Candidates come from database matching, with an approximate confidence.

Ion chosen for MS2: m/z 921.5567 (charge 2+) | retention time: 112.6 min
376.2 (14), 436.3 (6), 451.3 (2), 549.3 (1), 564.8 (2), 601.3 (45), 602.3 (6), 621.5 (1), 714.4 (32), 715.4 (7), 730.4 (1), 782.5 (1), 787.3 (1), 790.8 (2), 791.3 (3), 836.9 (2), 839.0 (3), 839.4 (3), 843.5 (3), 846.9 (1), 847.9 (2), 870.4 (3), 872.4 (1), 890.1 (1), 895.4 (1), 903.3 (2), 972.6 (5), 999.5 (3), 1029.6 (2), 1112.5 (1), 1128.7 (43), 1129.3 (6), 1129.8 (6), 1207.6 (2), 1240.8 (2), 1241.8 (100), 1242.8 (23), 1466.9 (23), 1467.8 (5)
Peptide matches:
1. (tmtpro)-QLLALEGVLPQPLF, 0.99
Calculated mass: 1841.0987 Da
Share of listed intensity explained: 86%
Cleavages seen: 7 of 13
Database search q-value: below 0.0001
Measured neutral mass: 1841.099 Da
Stretches of unproven order: Q1-A4, P10-Q11, P12-F14
Interpreted peaks:
376.2 14 y3
436.3 6 unassigned
451.3 2 unassigned
549.3 1 unassigned
564.8 2 unassigned
601.3 45 y5
602.3 6 y5 iso1
621.5 1 unassigned
714.4 32 y6
715.4 7 y6 iso1
730.4 1 b4
782.5 1 unassigned
787.3 1 unassigned
790.8 2 unassigned
791.3 3 unassigned
836.9 2 unassigned
839.0 3 unassigned
839.4 3 unassigned
843.5 3 b5
846.9 1 unassigned
847.9 2 unassigned
870.4 3 y8
872.4 1 unassigned
890.1 1 unassigned
895.4 1 unassigned
903.3 2 unassigned
972.6 5 b6
999.5 3 y9
1029.6 2 b7
1112.5 1 unassigned
1128.7 43 b8
1129.3 6 unassigned
1129.8 6 unassigned
1207.6 2 unassigned
1240.8 2 unassigned
1241.8 100 b9
1242.8 23 b9 iso1
1466.9 23 b11
1467.8 5 b11 iso1

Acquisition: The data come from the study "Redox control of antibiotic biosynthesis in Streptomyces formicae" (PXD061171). Origin (species): Streptomyces formicae. Recorded for this sample: material: whole-cell biomass; medium: SFM agar; time: 5 days growth. The digest was prepared with trypsin. How were the spectra acquired? On Orbitrap Eclipse, using CID. MS2 resolution: low (0.5 m/z tolerance).